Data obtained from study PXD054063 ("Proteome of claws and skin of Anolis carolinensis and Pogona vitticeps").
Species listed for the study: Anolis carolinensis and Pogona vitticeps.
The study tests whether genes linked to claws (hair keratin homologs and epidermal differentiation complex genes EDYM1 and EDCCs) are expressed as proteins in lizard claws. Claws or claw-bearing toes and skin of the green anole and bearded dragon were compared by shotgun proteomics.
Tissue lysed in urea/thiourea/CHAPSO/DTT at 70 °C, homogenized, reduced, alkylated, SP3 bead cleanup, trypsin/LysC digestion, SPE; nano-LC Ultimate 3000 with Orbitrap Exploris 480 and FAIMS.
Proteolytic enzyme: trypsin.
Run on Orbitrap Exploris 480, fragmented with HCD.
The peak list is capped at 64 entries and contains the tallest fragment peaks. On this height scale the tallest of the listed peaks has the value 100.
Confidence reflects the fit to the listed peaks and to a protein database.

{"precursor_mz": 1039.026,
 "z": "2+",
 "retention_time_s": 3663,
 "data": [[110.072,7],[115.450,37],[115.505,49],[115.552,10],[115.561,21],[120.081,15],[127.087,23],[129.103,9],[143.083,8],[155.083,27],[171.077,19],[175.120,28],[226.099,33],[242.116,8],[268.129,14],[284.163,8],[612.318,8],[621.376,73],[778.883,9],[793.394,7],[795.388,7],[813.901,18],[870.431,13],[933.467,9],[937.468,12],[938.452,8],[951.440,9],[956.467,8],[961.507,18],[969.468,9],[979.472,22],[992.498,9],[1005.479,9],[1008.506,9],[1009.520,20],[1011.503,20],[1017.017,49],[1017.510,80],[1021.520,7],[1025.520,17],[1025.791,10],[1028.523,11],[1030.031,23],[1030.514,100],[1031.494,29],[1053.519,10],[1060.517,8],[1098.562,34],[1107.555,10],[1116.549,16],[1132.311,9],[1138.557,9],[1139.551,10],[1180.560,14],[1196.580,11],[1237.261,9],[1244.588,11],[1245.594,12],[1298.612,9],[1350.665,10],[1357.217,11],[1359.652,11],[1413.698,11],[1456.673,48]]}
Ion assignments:
ion	m/z
y1	175.120
y5	621.376
y9	961.507
y10	1098.562
y12	1413.698
y14(2+)	793.394
b8	979.472
b9	1116.549
b11	1244.588
b13	1456.673
b15(2+)	813.901
b16(2+)	870.431
b2-H2O	171.077
prec-H2O(2+)	1030.031
prec-NH3(2+)	1030.514
imm. H	110.072
imm. F	120.081
b11 13C	1245.594
Call: TSFRATWEHGAPDVALYR [99%]
Elemental formula: C94H137N27O27
Calculated mass: 2076.0177 Da
Intensity explained: 40%
Cleavages seen: 9 of 17
Measured neutral mass: 2076.037 Da
Order not fixed by the main ion series: T1-R4, A5-T6, W7-E8, G10-A11, P12-D13, V14-A15